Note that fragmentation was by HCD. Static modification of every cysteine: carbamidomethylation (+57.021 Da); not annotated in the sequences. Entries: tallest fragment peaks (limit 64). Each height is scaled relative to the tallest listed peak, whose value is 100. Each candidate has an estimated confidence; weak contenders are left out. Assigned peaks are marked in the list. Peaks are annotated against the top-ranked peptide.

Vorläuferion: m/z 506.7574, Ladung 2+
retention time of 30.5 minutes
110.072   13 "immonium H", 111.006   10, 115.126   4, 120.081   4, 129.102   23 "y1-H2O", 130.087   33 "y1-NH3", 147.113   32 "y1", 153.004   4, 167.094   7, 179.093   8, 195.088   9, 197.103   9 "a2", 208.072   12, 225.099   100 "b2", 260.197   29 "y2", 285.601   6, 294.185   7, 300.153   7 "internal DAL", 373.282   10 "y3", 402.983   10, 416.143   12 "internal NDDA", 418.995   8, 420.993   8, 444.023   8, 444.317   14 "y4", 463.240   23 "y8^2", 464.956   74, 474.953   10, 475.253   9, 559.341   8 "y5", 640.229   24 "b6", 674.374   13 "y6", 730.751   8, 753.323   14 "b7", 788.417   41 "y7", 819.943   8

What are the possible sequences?
SHNDDALLK
Chance of being right: 99%

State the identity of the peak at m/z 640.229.
At m/z 640.229 the ion is b6, which denotes the first 6 residues (SHNDDA), charge 1+.

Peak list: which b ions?
b2, b6 and b7.

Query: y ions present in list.
y1, y2, y3, y4, y5, y6, y7 and y8.